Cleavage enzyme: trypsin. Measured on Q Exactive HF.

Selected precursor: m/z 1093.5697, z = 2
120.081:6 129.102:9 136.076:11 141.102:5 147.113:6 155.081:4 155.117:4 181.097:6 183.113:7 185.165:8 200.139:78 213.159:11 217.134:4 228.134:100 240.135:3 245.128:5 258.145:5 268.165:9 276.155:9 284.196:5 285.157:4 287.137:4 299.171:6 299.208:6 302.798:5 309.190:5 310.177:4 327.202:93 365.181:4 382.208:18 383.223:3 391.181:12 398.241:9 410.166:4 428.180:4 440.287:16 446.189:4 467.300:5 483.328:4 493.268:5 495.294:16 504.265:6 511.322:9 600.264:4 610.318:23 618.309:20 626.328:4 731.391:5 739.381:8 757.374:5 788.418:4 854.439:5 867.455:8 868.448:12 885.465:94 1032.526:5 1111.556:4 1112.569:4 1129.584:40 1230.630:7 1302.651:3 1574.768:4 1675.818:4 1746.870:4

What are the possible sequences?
{"NIVIATGSEATPFPGLNIDEK": "99%"}

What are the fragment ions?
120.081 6 imm. F
129.102 9 y1-H2O+
136.076 11 unassigned
141.102 5 unassigned
147.113 6 y1+
155.081 4 int. PG
155.117 4 unassigned
181.097 6 unassigned
183.113 7 unassigned
185.165 8 int. IV-CO
200.139 78 a2+
213.159 11 int. IV
217.134 4 int. PF-CO
228.134 100 b2+
240.135 3 unassigned
245.128 5 int. PF
258.145 5 y2-H2O+
268.165 9 int. PGL
276.155 9 y2+
284.196 5 int. VIA
285.157 4 int. GLN
287.137 4 unassigned
299.171 6 unassigned
299.208 6 a3+
302.798 5 unassigned
309.190 5 b3-H2O+
310.177 4 b3-NH3+
327.202 93 b3+
365.181 4 unassigned
382.208 18 int. PGLN
383.223 3 unassigned
391.181 12 y3+
398.241 9 int. GLNI
410.166 4 unassigned
428.180 4 unassigned
440.287 16 b4+
446.189 4 unassigned
467.300 5 unassigned
483.328 4 a5+
493.268 5 unassigned
495.294 16 int. PGLNI
504.265 6 y4+
511.322 9 b5+
600.264 4 unassigned
610.318 23 int. PGLNID
618.309 20 y5+
626.328 4 int. PFPGLN
731.391 5 y6+
739.381 8 unassigned
757.374 5 unassigned
788.418 4 y7+
854.439 5 unassigned
867.455 8 b9-H2O+
868.448 12 b9-NH3+
885.465 94 b9+
1032.526 5 y9+
1111.556 4 unassigned
1112.569 4 y10-NH3+
1129.584 40 y10+
1230.630 7 y11+
1302.651 3 unassigned
1574.768 4 y15+
1675.818 4 y16+
1746.870 4 y17+

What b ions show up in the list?
b2, b3, b4, b5 and b9.

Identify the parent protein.
Dihydrolipoyl dehydrogenase (AFUA_2G02100, Q4WIE8, Aspergillus fumigatus), residues 184 to 204.

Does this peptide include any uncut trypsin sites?
It has none.

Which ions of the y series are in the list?
y1, y2, y3, y4, y5, y6, y7, y9, y10, y11, y15, y16 and y17.